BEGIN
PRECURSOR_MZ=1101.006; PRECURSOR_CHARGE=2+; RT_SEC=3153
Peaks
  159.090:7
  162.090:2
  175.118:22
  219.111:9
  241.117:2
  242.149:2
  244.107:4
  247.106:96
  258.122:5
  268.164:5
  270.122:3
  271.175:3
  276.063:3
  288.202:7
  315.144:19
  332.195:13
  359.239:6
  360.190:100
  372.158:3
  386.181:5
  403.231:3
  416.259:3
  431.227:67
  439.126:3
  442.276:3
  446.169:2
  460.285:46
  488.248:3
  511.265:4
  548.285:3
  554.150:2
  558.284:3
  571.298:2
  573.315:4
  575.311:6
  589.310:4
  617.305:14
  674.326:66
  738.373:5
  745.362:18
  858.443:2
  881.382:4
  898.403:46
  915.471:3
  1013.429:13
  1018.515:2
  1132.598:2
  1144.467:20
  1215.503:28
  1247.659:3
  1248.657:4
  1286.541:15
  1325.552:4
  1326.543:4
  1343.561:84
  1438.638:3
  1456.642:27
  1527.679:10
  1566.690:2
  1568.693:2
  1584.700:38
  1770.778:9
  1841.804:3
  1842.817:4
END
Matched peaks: 159.090 -> imm. W, 162.090 -> a1, 175.118 -> y1, 219.111 -> a2, 242.149 -> internal-GIA, 244.107 -> internal-WG, 247.106 -> b2, 258.122 -> internal-AW, 271.175 -> y2-NH3, 276.063 -> internal-DC[Carbamidomethyl], 288.202 -> y2, 315.144 -> internal-AWG, 332.195 -> a3, 359.239 -> y3, 360.190 -> b3, 386.181 -> internal-AWGA, 403.231 -> a4, 431.227 -> b4, 439.126 -> internal-DC[Carbamidomethyl]Y, 442.276 -> y4-H2O, 460.285 -> y4, 554.150 -> internal-DC[Carbamidomethyl]YD, 558.284 -> y5-NH3, 575.311 -> y5, 589.310 -> a5, 617.305 -> b5, 674.326 -> b6, 738.373 -> y6, 745.362 -> b7, 858.443 -> b8, 881.382 -> y7-NH3, 898.403 -> y7, 915.471 -> b9, 1013.429 -> y8, 1144.467 -> y9, 1215.503 -> y10, 1286.541 -> y11, 1325.552 -> y12-H2O, 1326.543 -> y12-NH3, 1343.561 -> y12, 1438.638 -> y13-H2O, 1456.642 -> y13, 1527.679 -> y14, 1566.690 -> y15-H2O, 1584.700 -> y15, 1770.778 -> y16, 1841.804 -> y17, 1842.817 -> y17 isotope
Putative peptide: [Delta:H(2)C(2)]-YGIAWGAIGAAMDC[Carbamidomethyl]YDTALR
Match confidence: high, 90%
Next best: nothing close
PTMs: an acetaldehyde adduct on the N-terminus and carbamidomethylation on C14
Explained intensity: 95%
Backbone bonds with an ion: 18 of 19
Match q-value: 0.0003
From protein: glutaryl-CoA dehydrogenase (ETF) (Fjoh_1290, A5FKE5)
Location: 252-271

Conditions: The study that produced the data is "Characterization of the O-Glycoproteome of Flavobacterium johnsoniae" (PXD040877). The sample was obtained from Flavobacterium johnsoniae UW101. The sample: strain: UW101; material: soluble fraction; extract: SDS-PAGE gel bands, trypsin digest. The peptides come from proteins digested with trypsin. Analysis was carried out on Orbitrap Fusion Lumos.